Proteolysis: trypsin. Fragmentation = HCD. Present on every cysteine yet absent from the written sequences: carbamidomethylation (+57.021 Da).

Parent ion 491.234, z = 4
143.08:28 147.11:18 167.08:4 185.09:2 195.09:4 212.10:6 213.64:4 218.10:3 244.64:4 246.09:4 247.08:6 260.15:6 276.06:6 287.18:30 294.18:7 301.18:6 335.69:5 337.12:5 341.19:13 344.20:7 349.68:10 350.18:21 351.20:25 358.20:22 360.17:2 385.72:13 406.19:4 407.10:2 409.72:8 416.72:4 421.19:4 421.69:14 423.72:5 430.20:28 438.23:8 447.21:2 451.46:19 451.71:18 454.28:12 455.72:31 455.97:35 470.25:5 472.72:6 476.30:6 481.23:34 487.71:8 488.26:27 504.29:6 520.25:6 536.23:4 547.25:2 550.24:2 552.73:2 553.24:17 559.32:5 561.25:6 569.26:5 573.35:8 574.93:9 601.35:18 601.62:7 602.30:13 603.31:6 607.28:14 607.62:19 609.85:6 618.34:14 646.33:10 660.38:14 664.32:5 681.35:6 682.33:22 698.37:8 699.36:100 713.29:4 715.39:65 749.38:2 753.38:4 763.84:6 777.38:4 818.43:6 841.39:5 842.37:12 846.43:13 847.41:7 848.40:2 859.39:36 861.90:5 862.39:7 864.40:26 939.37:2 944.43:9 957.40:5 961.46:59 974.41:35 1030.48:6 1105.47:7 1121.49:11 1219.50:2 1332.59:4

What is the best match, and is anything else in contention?
AAPSRLFNMDCPNHGFK
Estimated confidence: 0.99

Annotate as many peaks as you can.
143.08 [b2]; 147.11 [y1]; 244.64 [y4^2]; 294.18 [y2]; 341.19 [internal PSR]; 350.18 [y6^2]; 351.20 [y3]; 406.19 [internal PNHG]; 407.10 [internal MDC]; 421.69 [y7-17^2]; 430.20 [y7^2]; 454.28 [internal PSRL]; 455.72 [y15^4]; 455.97 [y15^4+i]; 470.25 [y4-18]; 487.71 [y8^2]; 488.26 [y4]; 504.29 [internal SRLF]; 574.93 [y14^3]; 601.35 [internal PSRLF]; 602.30 [y5]; 607.28 [y15^3]; 607.62 [y15^3+i]; 682.33 [y6-17]; 699.36 [y6]; 715.39 [internal PSRLFN]; 842.37 [y7-17]; 859.39 [y7]; 861.90 [y14^2]; 957.40 [y8-17]; 974.41 [y8]; 1105.47 [y9]; 1219.50 [y10]